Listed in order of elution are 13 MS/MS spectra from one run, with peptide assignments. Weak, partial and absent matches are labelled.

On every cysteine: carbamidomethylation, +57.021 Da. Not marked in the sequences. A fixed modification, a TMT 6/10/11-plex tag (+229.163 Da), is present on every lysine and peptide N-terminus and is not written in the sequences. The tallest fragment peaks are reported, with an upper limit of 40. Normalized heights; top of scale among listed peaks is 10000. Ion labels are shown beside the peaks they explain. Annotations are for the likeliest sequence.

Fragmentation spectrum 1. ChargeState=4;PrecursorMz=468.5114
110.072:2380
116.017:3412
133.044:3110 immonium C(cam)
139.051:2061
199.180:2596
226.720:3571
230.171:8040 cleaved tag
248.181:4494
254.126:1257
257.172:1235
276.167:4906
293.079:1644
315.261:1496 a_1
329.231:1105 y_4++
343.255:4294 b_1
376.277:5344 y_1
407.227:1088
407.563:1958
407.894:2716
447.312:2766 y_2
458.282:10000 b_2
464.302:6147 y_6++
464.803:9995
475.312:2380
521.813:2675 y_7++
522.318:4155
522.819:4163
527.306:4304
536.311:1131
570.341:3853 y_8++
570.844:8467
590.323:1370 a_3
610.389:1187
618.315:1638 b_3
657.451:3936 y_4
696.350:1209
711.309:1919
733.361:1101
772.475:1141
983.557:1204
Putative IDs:
  LDCNPDNRPLAK (0.90)
Formula: C74[13C]8H137N21[15N]2O24S
Error: +1.5 ppm
Share of listed intensity explained: 42%
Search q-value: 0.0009

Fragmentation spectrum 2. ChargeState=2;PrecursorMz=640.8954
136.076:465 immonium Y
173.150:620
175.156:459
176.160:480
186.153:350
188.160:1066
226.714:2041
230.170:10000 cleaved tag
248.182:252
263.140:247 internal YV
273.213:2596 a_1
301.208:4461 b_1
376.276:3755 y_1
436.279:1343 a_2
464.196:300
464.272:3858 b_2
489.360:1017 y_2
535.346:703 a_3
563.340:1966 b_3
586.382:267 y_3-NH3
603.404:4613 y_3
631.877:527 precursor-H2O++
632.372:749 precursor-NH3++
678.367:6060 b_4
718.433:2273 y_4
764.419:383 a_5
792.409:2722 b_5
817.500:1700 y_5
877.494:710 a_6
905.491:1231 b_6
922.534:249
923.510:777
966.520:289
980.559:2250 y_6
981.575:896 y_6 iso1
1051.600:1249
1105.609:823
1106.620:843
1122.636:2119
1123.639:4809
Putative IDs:
  AYVDNLK (0.99)
Formula: C53[13C]8H99N11[15N]2O16
Error: +17.2 ppm
Share of listed intensity explained: 77%
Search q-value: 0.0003

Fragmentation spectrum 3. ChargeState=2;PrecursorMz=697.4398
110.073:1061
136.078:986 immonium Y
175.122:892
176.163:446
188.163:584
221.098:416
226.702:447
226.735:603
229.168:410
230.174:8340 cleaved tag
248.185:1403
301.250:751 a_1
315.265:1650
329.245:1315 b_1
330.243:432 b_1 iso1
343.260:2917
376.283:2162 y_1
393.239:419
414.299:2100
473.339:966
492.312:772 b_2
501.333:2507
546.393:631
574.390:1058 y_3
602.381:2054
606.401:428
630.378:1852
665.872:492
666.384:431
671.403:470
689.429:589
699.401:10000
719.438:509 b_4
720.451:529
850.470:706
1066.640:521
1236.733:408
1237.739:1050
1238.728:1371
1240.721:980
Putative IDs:
  VYLNTPTK (0.90)
Formula: C59[13C]8H110N12[15N]2O17
Error: +19.2 ppm
Share of listed intensity explained: 29%
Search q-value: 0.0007

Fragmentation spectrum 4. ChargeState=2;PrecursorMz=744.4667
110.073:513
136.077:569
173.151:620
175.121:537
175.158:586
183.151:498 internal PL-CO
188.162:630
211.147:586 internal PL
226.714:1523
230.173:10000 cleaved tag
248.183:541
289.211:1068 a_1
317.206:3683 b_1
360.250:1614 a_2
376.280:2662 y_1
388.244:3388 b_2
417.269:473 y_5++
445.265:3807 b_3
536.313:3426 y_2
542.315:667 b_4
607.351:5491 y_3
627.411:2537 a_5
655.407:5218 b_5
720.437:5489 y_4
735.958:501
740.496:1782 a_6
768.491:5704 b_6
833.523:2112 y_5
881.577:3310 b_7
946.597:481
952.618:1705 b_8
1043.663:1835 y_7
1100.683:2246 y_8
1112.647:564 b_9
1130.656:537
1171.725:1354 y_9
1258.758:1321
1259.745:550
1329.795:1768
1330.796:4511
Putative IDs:
  SAGPLIIACK (0.99)
Formula: C61[13C]8H120N14[15N]2O17S
Error: +16.2 ppm
Share of listed intensity explained: 82%
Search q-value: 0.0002

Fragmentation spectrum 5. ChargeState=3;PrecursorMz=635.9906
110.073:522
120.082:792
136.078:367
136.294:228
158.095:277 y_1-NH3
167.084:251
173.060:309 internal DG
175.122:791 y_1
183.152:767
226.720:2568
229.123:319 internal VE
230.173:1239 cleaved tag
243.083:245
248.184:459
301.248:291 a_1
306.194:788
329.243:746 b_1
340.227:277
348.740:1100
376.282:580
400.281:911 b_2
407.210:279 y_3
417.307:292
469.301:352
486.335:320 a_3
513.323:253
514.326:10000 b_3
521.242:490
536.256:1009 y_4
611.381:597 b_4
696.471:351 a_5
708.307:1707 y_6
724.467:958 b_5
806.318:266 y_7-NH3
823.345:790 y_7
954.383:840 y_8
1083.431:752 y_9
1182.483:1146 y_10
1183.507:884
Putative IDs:
  VANPIVEMDGDEMTR (0.99)
Formula: C76[13C]4H133N20[15N]O28S2
Error: +17.0 ppm
Share of listed intensity explained: 68%
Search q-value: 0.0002
Protein match: Cytosolic isocitrate dehydrogenase [NADP] (CICDH, Q9SRZ6)

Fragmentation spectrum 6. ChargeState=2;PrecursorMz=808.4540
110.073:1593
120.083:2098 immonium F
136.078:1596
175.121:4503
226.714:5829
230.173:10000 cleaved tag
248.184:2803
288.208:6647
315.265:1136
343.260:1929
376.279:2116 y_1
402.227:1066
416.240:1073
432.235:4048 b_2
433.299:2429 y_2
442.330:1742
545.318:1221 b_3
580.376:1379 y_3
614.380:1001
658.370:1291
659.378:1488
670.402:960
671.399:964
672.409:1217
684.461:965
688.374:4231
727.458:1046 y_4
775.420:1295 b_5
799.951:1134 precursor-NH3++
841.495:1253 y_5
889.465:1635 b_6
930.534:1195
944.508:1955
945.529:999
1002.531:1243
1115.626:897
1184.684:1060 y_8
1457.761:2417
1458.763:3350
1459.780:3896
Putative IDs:
  SDITENFFGK (0.99)
Formula: C68[13C]8H116N14[15N]2O22
Error: +17.0 ppm
Share of listed intensity explained: 35%
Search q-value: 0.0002
Protein match: At5g11730 (At5g11730, Q9LYF7)

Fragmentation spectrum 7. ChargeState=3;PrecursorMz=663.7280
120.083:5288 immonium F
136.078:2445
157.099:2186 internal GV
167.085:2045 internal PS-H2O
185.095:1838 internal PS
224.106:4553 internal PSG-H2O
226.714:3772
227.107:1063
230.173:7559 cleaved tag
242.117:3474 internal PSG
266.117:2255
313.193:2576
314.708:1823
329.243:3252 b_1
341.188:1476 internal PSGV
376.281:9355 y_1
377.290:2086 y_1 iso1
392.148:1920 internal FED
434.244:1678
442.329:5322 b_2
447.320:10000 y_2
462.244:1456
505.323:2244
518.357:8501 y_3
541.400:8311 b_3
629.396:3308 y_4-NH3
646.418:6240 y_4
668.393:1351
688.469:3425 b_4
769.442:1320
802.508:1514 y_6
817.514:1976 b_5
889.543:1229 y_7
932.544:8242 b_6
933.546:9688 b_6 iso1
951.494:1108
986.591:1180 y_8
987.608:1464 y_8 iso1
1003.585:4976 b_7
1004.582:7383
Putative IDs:
  VLVFEDAPSGVQAAK (0.99)
Formula: C85[13C]8H151N19[15N]2O26
Error: +13.7 ppm
Share of listed intensity explained: 80%
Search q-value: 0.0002

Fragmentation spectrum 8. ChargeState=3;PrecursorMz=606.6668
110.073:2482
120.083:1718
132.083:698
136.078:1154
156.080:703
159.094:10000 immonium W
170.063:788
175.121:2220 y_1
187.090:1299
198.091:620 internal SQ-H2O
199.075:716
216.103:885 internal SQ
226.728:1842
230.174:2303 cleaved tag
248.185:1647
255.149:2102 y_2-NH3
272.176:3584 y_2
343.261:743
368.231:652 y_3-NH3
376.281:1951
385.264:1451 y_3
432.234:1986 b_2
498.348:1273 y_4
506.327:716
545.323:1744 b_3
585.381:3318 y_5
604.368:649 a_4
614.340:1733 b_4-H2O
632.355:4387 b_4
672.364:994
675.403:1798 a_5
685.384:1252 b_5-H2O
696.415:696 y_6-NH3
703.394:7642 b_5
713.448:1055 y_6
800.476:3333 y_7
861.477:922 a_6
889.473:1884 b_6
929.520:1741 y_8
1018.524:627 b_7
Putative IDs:
  SDLSAWESQSLLPR (0.99)
Formula: C77[13C]4H129N20[15N]O26
Error: +14.5 ppm
Share of listed intensity explained: 77%
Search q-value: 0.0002

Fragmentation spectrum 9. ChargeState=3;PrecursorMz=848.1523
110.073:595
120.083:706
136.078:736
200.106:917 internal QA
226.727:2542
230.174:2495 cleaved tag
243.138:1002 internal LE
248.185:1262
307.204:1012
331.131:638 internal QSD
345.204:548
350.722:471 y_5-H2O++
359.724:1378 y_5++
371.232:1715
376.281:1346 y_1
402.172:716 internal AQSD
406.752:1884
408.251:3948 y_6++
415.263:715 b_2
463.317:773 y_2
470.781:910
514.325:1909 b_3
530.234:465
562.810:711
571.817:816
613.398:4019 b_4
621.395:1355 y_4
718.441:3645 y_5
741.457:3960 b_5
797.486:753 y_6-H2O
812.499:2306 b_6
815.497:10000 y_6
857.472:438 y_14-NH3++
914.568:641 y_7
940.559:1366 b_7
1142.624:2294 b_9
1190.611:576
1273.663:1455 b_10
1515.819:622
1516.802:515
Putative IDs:
  ANVVQAQSDMLEIVPPGTSK (0.99)
Formula: C105[13C]8H190N26[15N]2O35S
Error: +18.6 ppm
Share of listed intensity explained: 76%
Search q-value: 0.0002

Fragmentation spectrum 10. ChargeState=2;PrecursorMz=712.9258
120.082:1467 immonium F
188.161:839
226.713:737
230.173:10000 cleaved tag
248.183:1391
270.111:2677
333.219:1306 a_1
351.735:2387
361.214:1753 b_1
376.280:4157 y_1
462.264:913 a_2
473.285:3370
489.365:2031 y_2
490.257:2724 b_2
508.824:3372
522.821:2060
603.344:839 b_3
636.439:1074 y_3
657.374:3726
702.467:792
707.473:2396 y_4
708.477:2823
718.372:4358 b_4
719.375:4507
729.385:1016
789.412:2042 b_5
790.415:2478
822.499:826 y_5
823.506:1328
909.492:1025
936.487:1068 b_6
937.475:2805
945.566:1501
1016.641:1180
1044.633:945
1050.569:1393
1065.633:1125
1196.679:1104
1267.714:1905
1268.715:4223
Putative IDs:
  MELDAFLK (0.99)
Formula: C60[13C]8H111N11[15N]2O17S
Error: +15.4 ppm
Share of listed intensity explained: 42%
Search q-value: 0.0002
Protein match: ATP synthase subunit alpha, mitochondrial (ATPA, P92549)

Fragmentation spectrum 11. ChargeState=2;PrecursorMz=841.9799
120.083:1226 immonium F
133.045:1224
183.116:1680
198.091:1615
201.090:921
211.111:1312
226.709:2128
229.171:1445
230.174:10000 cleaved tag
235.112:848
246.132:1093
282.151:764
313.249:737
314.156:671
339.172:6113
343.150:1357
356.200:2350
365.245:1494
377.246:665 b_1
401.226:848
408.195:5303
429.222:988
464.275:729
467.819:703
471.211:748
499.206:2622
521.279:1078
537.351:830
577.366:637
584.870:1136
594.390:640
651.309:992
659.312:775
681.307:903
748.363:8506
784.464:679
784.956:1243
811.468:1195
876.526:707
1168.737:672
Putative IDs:
  FIFDSAFSYK (0.60)

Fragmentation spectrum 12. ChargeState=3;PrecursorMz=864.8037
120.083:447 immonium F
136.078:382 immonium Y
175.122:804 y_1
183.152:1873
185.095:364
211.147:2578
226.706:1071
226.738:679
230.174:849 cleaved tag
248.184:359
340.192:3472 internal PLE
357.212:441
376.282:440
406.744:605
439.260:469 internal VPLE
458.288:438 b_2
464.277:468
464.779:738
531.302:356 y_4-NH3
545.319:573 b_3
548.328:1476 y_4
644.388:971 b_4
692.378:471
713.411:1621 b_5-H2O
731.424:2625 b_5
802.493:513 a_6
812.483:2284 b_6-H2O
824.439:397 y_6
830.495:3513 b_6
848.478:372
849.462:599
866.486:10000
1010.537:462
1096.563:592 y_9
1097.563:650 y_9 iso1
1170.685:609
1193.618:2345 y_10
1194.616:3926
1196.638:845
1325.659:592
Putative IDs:
  VESVSVPLEVMPSGQFEPLYR (0.99)
Formula: C115[13C]4H187N26[15N]O35S
Error: +14.8 ppm
Share of listed intensity explained: 47%
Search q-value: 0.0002

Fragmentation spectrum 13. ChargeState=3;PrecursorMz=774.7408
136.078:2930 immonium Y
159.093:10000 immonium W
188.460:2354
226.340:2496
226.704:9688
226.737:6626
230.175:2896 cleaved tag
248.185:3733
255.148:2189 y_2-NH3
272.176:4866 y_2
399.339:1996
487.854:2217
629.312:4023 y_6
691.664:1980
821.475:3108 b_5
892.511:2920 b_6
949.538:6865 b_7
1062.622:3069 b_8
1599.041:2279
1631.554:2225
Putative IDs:
  YLDSLAGLWCTALGGNEPR (0.90)
Formula: C100[13C]4H161N26[15N]O31S
Error: +14.1 ppm
Share of listed intensity explained: 55%
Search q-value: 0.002

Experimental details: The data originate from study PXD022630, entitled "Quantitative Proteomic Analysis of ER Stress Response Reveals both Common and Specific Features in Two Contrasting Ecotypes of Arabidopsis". Organism(s): Arabidopsis thaliana. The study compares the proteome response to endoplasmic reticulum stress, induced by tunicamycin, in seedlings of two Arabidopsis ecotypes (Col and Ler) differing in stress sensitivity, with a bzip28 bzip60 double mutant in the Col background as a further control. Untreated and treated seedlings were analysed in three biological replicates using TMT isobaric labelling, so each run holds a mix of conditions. Experimental condition: material: whole seedlings. enzyme=trypsin. Note that the data were acquired on Q Exactive with HCD fragmentation.